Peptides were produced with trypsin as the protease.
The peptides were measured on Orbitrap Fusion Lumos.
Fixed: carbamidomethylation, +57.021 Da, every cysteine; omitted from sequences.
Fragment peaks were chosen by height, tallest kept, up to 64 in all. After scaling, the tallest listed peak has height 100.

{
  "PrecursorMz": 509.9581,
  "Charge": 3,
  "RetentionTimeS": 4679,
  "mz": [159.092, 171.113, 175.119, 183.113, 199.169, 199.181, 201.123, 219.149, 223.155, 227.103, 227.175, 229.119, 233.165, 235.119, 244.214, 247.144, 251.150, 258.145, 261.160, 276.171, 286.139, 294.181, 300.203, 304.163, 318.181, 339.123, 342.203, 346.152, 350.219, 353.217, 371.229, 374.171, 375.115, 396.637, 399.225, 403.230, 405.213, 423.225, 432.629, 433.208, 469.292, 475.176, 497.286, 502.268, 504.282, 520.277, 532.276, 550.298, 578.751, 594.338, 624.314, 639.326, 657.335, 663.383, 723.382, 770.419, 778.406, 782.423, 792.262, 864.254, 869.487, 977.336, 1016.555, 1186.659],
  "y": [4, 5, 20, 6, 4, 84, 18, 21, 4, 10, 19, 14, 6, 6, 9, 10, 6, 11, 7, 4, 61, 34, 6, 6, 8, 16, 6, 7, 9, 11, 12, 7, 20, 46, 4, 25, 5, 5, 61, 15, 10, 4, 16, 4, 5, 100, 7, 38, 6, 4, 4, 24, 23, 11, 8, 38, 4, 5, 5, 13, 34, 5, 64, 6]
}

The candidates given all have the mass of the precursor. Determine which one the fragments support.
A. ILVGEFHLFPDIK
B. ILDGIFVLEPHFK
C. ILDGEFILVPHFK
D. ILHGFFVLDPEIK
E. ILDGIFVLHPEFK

The peptide is ILDGIFVLHPEFK (E).

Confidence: near certain, 99%
Fragment matches:
520.28,y4
199.18,a2
1016.56,y8
286.14,int(LDG)
770.42,y6
869.49,y7
294.18,y2
639.33,y5-H2O
657.34,y5
219.15,int(FV-CO)
227.18,b2
201.12,int(LD-CO)
497.29,int(FVLH)
433.21,int(DGIF)
229.12,int(LD)
371.23,a4
227.10,int(PE)
247.14,int(FV)
350.22,int(VLH)
318.18,int(GIF)
374.17,int(PEF)
261.16,int(IF)
233.17,int(IF-CO)
1186.66,y10
251.15,int(LH)
342.20,b3
235.12,int(HP)
423.23,y3
405.21,y3-H2O
171.11,int(GI)
504.28,parent-NH3(3+)
502.27,y4-H2O
399.23,b4
276.17,y2-H2O
223.16,int(LH-CO)